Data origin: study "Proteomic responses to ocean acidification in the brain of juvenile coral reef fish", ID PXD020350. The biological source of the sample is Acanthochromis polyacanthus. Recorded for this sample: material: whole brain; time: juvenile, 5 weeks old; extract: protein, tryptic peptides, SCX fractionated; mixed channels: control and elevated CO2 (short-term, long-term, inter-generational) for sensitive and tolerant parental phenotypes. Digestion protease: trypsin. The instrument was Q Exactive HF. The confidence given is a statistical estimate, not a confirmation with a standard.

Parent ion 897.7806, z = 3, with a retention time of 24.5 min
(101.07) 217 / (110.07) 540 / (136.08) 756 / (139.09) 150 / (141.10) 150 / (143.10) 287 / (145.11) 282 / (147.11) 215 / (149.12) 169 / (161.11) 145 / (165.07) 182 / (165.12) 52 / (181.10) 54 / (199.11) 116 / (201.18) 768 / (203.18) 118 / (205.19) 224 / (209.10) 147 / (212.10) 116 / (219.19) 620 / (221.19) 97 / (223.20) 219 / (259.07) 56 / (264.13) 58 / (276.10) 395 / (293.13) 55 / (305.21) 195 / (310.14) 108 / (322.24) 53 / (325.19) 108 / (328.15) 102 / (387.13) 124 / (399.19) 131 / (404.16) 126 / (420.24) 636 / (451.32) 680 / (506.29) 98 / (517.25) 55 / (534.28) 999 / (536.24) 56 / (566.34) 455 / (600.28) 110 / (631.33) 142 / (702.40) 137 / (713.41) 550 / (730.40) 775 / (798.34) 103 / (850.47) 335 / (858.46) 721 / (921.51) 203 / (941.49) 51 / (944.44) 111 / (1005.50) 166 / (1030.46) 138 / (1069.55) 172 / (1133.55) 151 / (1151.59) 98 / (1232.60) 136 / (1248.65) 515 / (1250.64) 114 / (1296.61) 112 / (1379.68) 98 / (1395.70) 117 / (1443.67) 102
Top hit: [iTRAQ8plex]-DNPVQM[Oxidation]QYFPTEAHFDK[iTRAQ8plex]
Match probability: 0.99
Modified residues: an iTRAQ 8-plex tag on the N-terminus, oxidation on M6 and an iTRAQ 8-plex tag on K17
Calculated monoisotopic mass: 2690.3260 Da
Share of listed intensity explained: 69%
Bonds covered: 15 of 16
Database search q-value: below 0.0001
Protein match: Sodium/potassium-transporting ATPase subunit beta (A0A3Q1F2J2)
Location: 197-213
Species: Acanthochromis polyacanthus
Observed mass: 2690.320 Da
Residues the ladder does not order: T11-E12
Ion assignments:
101.07 imm Q
110.07 imm H
136.08 imm Y
181.10 internal-PT-H2O
199.11 internal-PT
209.10 internal-AH
212.10 internal-NP
276.10 internal-QM[Oxidation]
305.21 tag ion
310.14 internal-PTE-H2O
325.19 internal-PVQ
328.15 internal-PTE
399.19 internal-PTEA
404.16 internal-QM[Oxidation]Q
420.24 b1
451.32 y1
506.29 a2
517.25 b2-NH3
534.28 b2
536.24 internal-PTEAH
566.34 y2
600.28 internal-PVQM[Oxidation]Q
631.33 b3
702.40 a4
713.41 y3
730.40 b4
850.47 y4
858.46 b5
921.51 y5
1005.50 b6
1069.55 b7-CH4SO
1133.55 b7
1151.59 y7
1248.65 y8
1296.61 b8
1379.68 b9-CH4SO
1443.67 b9